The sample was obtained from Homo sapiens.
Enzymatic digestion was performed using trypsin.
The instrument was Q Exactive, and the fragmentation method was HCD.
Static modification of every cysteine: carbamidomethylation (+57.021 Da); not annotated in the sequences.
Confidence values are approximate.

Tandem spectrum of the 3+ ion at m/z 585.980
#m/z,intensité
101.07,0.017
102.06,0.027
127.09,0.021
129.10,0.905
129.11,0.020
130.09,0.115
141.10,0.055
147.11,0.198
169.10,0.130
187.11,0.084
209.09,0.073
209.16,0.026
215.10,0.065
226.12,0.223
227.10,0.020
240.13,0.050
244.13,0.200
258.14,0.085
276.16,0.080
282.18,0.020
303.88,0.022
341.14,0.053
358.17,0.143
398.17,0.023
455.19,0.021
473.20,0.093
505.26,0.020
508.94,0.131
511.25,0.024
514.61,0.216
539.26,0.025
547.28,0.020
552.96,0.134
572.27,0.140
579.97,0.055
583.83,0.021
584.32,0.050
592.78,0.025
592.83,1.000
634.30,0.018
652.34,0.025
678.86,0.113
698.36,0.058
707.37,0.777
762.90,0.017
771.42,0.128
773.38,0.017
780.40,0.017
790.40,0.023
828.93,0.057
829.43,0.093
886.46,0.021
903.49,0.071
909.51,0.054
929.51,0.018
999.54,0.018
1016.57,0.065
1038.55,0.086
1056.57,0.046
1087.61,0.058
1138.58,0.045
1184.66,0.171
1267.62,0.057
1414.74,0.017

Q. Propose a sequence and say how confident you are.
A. VDKGGDPALIRETQEK
How sure: confident, 99%

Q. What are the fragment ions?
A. y10^2 = 592.83 | y1-H2O = 129.10 | y13^2 = 707.37 | y14^3 = 514.61 | y4-H2O^2 = 244.13 | y1 = 147.11 | y10 = 1184.66 | int DKGG = 358.17 | b6 = 572.27 | y15^3 = 552.96 | int PA = 169.10 | y14^2 = 771.42 | y1-NH3 = 130.09 | y12^2 = 678.86 | y15^2 iso1 = 829.43 | y2-H2O = 258.14 | a2 = 187.11 | y2 = 276.16 | y7 = 903.49 | b2 = 215.10 | y8 = 1016.57 | y9 = 1087.61 | y13-H2O^2 = 698.36 | y15^2 = 828.93 | int PA-CO = 141.10 | p-H2O^3 = 579.97 | int GDPA = 341.14 | y10-NH3^2 = 584.32 | E immonium = 102.06 | y6 = 790.40 | y7-NH3 = 886.46 | y10-H2O^2 = 583.83 | y4 = 505.26 | int PAL = 282.18 | y8-NH3 = 999.54 | y5 = 634.30 | y14-NH3^2 = 762.90 | y6-NH3 = 773.38 | Q immonium = 101.07